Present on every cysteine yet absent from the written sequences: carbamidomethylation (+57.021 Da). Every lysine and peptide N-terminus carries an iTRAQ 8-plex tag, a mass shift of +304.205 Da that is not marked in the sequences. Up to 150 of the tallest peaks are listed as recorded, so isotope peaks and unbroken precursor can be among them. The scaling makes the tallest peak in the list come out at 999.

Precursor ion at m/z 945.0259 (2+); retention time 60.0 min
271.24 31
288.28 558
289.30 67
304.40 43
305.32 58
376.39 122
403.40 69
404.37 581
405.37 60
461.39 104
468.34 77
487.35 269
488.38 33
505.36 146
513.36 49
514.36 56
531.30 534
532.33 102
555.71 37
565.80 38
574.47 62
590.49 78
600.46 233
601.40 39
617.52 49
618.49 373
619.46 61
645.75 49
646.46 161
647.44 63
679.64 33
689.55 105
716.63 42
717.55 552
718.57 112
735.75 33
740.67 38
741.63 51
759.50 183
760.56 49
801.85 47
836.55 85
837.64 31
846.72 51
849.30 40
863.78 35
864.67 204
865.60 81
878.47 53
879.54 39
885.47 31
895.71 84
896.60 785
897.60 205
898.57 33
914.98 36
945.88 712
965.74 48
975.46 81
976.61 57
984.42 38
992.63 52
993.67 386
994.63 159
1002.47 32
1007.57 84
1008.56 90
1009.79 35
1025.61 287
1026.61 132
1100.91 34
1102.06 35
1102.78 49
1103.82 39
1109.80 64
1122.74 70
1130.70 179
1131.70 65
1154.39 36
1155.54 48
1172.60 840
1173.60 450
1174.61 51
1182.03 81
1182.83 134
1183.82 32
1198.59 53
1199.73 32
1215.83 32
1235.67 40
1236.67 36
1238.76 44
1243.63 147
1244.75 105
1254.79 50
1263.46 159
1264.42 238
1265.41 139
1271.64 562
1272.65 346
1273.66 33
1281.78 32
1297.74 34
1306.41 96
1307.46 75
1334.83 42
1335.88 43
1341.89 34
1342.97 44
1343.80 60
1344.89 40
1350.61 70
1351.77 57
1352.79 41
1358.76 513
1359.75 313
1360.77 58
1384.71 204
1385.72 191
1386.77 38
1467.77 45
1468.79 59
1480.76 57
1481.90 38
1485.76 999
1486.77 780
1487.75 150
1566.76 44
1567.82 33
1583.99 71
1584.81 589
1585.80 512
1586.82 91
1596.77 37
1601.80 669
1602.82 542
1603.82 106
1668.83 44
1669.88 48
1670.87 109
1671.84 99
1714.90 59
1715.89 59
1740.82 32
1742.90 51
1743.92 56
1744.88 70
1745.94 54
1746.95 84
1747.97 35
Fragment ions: 1485.76 is y12, 1172.60 is y9, 896.60 is y7, 1601.80 is b11, 404.37 is b1, 1271.64 is y10, 288.28 is y2, 717.55 is b4, 1602.82 is b11 13C, 531.30 is y4, 1358.76 is b9, 1173.60 is y9 13C, 993.67 is b6, 618.49 is b3, 1272.65 is y10 13C, 1359.75 is b9 13C, 1025.61 is y8, 487.35 is b2-H2O, 600.46 is b3-H2O, 897.60 is y7 13C, 1384.71 is y11, 864.67 is b5, 1385.72 is y11 13C, 759.50 is y6, 1130.70 is b7, 646.46 is y5, 994.63 is b6 13C, 505.36 is b2, 1026.61 is y8 13C, 376.39 is a1, 718.57 is b4 13C, 689.55 is a4, 532.33 is y4 13C, 1008.56 is y8-NH3, 836.55 is a5, 1007.57 is y8-H2O, 865.60 is b5 13C, 590.49 is a3, 403.40 is y3, 1131.70 is b7 13C, 647.44 is y5 13C, 619.46 is b3 13C, 405.37 is b1 13C, 1715.89 is b12 13C, 1714.90 is b12, 514.36 is y4-NH3, 878.47 is y7-H2O, 760.56 is y6 13C, 1155.54 is y9-NH3, 1467.77 is y12-H2O, 601.40 is b3-H2O 13C, 1215.83 is a8, 271.24 is y2-NH3
Top hit: VTLVFEHIDQDLR 0.99
PTMs: only the fixed ones
Precursor mass error: +0.6 ppm
Explained intensity: 62%
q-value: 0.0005
From protein: Cyclin-dependent kinase 4 (Cdk4, P35426)
Neutral mass: 1888.037 Da

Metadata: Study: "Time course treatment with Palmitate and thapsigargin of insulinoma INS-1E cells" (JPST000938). organism=Rattus rattus. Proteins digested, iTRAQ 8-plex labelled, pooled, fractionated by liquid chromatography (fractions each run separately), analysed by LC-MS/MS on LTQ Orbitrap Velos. Sample conditions: material: INS-1E insulinoma cells; strain: INS-1E. Peptides were produced with trypsin as the protease. Spectra were acquired by CID fragmentation; the instrument was LTQ Orbitrap Velos. Fragment tolerance: 0.5 m/z.